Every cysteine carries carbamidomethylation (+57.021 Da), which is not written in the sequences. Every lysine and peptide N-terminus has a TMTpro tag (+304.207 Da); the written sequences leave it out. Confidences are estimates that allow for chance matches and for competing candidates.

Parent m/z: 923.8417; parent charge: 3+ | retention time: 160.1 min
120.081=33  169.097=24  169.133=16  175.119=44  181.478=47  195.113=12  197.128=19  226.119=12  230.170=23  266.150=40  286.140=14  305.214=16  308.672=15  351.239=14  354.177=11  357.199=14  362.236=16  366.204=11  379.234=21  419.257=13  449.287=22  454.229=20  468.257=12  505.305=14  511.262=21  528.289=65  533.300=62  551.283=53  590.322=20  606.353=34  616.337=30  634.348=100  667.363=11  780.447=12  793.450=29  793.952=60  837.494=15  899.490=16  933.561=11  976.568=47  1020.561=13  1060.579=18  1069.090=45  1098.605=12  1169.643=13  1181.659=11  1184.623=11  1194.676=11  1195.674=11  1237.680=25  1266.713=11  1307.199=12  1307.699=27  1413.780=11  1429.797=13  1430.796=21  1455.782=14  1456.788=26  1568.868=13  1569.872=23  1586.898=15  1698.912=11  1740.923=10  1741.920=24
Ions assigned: immonium F 120.08; int PA 169.10; int PV-28 169.13; y1 175.12; int PP 195.11; int PV 197.13; int PAG 226.12; int PPA 266.15; int LGD 286.14; cleaved tag 305.21; int PAGQ 354.18; b1 362.24; int PPAL 379.23; b2 419.26; int PALGD 454.23; a3 505.31; y5-17 511.26; y5 528.29; b3 533.30; int PPALGD 551.28; a4 606.35; b4-18 616.34; b4 634.35; y6-17 667.36; y7-17 780.45; y15^2 793.45; b7 899.49; y9-17 976.57; b10 1184.62; y12-17 1237.68; y14-17 1455.78; y15-17 1568.87; y15-17 isotope 1569.87; y17-17 1740.92
Best candidate: GGNTPPALGDLFAGGFPVLRPAGQR
Confidence: 90%
Next best: n/a
Modified residues: only the fixed ones | Calculated monoisotopic mass: 2768.5047 Da | Mass error: -0.5 ppm | Bonds covered: 8 of 24 | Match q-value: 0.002 | From protein: WAS/WASL-interacting protein family member 3 (Wipf3, P0C7L0) | Protein positions: 103-127

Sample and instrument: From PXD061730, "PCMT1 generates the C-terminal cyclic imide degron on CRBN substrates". Species listed for the study: Homo sapiens and Mus musculus. Sample details: run type: fraction series; material: hippocampus; tmt channels: wild type and Crbn knockout mice (4 each); fraction: 14. Digestion: trypsin. Fragmentation by HCD; spectra measured on Orbitrap Eclipse.